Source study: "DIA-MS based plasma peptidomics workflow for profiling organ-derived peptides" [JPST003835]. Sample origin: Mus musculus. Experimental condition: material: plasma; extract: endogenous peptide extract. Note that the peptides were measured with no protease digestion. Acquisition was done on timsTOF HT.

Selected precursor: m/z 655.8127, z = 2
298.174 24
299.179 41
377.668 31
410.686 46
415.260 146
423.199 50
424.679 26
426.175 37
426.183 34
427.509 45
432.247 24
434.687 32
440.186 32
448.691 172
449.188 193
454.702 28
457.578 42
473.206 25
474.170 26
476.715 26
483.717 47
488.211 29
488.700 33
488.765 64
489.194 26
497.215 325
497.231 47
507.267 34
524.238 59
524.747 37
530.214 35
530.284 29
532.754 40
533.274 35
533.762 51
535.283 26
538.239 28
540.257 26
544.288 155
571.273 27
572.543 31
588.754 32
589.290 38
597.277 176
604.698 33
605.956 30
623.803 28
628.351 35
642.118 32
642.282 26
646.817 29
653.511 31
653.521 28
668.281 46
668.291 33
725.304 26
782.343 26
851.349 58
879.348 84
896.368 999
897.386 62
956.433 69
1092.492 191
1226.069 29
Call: DGLHNMGGNPVTV [99%]
Modified residues: none
Formula: C54H87N17O19S
Calculated mass: 1309.6085 Da
Precursor error: +1.8 ppm
Bonds covered: 7 of 12
Order not fixed by the main ion series: D1-H4, N5-M6, G8-N9
Annotation: 896.368 b(9), 497.215 b(10)^2+, 449.188 b(9)^2+ isotope, 1092.492 b(11), 597.277 b(12)^2+, 448.691 b(9)^2+, 415.260 y(4), 879.348 b(9)-NH3, 423.199 b(4), 668.281 b(6), 589.290 y(12)-H2O^2+, 488.700 b(10)-NH3^2+, 588.754 b(12)-NH3^2+, 488.211 b(10)-H2O^2+, 538.239 b(11)-NH3^2+, 725.304 b(7), 298.174 int PVT